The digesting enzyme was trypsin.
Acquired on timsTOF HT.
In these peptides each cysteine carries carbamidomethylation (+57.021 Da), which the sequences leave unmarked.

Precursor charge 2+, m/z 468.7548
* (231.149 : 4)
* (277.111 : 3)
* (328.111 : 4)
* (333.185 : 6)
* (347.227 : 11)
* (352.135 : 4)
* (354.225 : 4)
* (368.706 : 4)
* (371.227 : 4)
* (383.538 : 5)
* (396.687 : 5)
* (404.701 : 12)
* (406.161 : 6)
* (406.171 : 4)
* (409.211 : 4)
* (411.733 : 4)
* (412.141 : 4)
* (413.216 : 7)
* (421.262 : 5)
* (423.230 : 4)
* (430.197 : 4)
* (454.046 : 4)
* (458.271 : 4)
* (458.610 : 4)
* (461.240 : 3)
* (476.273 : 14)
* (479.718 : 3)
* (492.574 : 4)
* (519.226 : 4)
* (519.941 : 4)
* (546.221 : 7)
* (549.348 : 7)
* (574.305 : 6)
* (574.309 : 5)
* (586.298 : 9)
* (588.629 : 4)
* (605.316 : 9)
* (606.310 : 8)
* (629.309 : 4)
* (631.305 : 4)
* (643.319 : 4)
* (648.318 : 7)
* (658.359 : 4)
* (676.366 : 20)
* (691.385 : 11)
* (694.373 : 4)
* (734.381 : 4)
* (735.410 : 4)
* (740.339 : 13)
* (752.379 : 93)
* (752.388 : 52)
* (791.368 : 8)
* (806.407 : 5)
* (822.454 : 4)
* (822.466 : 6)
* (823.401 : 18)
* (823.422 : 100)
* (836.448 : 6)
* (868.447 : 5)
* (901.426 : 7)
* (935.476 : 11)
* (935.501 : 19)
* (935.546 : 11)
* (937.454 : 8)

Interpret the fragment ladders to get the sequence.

Precursor m/z 468.7548 at 2+ works out to 935.495 Da neutral mass.

y ladder as read from the C-terminus, with water plus a proton (19.018) as the base:
y? 347.227: +328.209 = an unread stretch
y? 476.273: +129.046 = E
y? 605.316: +129.043 = E
y? 752.379: +147.063 = F
y? 823.422: +71.043 = A
From the end of the y ladder to the whole peptide (MH+): 113.08 = L/I

Reading, N- to C-terminus: LAFEE<gap 328.209> (unresolved stretches are given as masses). Read L as L or I.

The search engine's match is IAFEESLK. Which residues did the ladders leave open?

The gap of 328.209 is SLK, calculated 328.211.
Total: 935.496 Da calculated, 935.495 Da from the precursor.

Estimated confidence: near certain
Explained peaks: [(823.422, "y7"), (752.379, "y6"), (476.273, "y4"), (347.227, "y3"), (605.316, "y5"), (406.161, "int FEE"), (461.240, "b4")]